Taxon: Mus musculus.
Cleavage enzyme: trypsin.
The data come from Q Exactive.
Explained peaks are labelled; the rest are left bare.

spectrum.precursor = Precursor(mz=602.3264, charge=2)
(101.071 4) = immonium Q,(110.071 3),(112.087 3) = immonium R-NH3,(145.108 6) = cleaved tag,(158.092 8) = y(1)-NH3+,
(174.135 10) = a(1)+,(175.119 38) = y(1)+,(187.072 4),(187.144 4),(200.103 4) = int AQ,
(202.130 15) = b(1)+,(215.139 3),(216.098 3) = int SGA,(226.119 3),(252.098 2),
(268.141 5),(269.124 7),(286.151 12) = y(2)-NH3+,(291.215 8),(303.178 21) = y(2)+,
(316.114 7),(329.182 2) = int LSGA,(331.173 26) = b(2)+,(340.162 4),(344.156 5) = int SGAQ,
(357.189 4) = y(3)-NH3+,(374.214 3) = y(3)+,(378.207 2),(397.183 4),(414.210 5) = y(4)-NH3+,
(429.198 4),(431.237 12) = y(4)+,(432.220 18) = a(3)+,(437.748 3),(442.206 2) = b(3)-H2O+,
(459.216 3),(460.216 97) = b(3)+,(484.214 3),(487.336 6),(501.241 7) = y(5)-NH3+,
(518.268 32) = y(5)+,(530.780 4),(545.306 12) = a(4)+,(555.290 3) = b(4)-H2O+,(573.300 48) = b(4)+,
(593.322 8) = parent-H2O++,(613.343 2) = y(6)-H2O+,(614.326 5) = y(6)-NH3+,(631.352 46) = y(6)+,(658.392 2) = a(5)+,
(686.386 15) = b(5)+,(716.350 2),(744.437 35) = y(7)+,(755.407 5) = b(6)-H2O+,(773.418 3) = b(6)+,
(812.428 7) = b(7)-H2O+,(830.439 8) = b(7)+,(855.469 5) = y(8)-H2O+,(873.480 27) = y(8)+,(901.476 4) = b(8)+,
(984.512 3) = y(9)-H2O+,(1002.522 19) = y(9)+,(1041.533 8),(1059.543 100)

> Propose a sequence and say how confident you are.
[iTRAQ4plex]-GEEILSGAQR
Posterior probability: 99%
Alternatives: none

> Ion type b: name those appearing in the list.
b1, b2, b3, b4, b5, b6, b7 and b8.

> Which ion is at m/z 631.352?
mz=631.352; ion=y(6)+; description=the last 6 residues (LSGAQR), charge 1+

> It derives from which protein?
Aspartate--tRNA ligase, cytoplasmic (Dars1, Q922B2), residues 422 to 431.